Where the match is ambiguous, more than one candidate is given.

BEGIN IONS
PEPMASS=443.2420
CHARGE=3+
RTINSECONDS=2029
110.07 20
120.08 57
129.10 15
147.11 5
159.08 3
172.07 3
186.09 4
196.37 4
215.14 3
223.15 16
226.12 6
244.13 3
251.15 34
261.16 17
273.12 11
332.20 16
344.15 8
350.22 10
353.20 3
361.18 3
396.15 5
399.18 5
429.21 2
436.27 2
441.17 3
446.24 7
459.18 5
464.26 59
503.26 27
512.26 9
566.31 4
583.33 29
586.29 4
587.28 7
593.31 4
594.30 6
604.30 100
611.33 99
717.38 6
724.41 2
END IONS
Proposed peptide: HLVNFITGNANK
Certainty: confident, 99%
PTMs: none | Theoretical neutral mass: 1326.7044 Da | Bonds covered: 9 of 11 | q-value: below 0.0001 | Residues the ladder does not order: H1-L2, N9-A10
Peak assignments: y6 604.30; b5 611.33; b4 464.26; imm(F) 120.08; b2 251.15; a5 583.33; y5 503.26; imm(H) 110.07; y2 261.16; a2 223.15; y1-H2O 129.10; TGN internal 273.12; b3 350.22; TGNA internal 344.15; y4 446.24; y6-NH3 587.28; y7 717.38; b5-NH3 594.30; y1 147.11; b5-H2O 593.31; NA internal 186.09; y6-H2O 586.29; TG internal 159.08; y2-NH3 244.13; IT internal 215.14; GN internal 172.07; y4-NH3 429.21; a4 436.27; b6 724.41

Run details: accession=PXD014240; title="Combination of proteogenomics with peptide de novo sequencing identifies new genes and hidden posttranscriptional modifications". Organism(s): Sordaria macrospora. The sample: strain: R19027 (wild type); genotype: wild type; genome: PRJNA391581; material: mycelium; time: 7 days; medium: BMM liquid medium; method: trypsin digestion, pH 8. enzyme=trypsin.